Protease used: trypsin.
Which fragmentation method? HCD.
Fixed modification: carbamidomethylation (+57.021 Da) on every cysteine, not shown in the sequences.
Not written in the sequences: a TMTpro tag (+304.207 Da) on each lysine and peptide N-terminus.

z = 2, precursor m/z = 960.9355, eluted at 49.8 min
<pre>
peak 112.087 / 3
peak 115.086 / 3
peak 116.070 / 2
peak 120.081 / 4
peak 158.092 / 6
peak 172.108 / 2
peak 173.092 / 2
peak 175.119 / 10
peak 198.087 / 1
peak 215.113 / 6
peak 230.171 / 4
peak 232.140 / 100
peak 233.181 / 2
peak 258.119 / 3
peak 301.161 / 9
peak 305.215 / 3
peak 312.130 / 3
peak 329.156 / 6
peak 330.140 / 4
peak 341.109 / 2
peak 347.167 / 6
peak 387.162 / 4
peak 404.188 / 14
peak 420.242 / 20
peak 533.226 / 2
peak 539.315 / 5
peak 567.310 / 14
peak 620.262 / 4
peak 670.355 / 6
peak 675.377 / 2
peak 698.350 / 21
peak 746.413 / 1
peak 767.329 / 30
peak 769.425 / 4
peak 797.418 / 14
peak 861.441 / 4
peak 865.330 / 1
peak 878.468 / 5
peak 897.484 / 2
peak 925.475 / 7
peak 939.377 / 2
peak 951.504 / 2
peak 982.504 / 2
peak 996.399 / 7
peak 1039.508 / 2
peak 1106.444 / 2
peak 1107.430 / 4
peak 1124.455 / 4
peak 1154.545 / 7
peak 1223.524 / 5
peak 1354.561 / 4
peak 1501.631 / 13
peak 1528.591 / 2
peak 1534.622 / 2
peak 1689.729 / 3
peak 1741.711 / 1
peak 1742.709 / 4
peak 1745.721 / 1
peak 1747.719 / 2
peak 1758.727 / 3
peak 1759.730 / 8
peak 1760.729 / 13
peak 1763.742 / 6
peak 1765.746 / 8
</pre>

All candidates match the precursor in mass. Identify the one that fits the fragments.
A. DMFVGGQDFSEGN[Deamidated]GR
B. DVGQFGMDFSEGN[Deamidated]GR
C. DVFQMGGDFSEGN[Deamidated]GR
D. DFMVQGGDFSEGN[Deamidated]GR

Best fit: D
Matched ions (b and y): 16 for A, 12 for B, 16 for C and 22 for D.

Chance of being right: 0.99
Fragment matches:
175.119,y1 +R
232.140,y2 +G
347.167,y3 +N[Deamidated]
404.188,y4 +G
533.226,y5 +E
620.262,y6 +S
767.329,y7 +F
939.377,y9 +GD
996.399,y10 +G
1124.455,y11 +Q
1223.524,y12 +V
1354.561,y13 +M
1501.631,y14 +F
420.242,b1 +D
567.310,b2 +F
698.350,b3 +M
797.418,b4 +V
925.475,b5 +Q
982.504,b6 +G
1039.508,b7 +G
1154.545,b8 +D
1689.729,b13
158.092,y1-NH3
215.113,y2-NH3
329.156,y3-H2O
330.140,y3-NH3
387.162,y4-NH3
865.330,y8-NH3
1106.444,y11-H2O
1107.430,y11-NH3
539.315,a2
670.355,a3
769.425,a4
897.484,a5
112.087,imm R-NH3
120.081,imm F
305.215,tag ion